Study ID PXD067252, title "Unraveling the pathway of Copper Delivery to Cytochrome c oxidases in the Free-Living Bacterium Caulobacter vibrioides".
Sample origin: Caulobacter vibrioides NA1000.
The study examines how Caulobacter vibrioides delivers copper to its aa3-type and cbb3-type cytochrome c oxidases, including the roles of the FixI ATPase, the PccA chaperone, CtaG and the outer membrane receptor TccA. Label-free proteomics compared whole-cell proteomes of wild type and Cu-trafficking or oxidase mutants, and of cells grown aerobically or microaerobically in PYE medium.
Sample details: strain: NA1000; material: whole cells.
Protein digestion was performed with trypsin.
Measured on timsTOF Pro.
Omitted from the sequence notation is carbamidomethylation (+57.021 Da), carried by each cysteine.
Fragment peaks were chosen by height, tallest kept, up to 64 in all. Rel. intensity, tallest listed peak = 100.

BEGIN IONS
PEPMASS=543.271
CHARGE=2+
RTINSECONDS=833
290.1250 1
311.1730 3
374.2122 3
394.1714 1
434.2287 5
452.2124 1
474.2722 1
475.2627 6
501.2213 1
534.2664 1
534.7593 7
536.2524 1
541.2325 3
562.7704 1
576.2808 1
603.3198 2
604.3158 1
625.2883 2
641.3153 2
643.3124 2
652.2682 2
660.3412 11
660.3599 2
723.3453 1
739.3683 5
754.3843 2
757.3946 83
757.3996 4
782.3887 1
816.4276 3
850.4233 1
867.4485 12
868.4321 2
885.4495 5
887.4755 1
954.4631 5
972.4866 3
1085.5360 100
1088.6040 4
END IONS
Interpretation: GPDRDAGLER
Chance of being right: 0.90
PTMs: none; Chemical formula: C43H72N16O17; Cleavages seen: 5 of 9; Taxon: Caulobacter vibrioides; Order taken from the database: G1-D3, G7-L8, E9-R10
Peak assignments: 474.2722 y4; 660.3412 y6; 816.4276 y7; 541.2325 b5; 782.3887 b8; 643.3124 y6-NH3; 652.2682 b7-NH3; 534.2664 parent-H2O++; 534.7593 parent-NH3++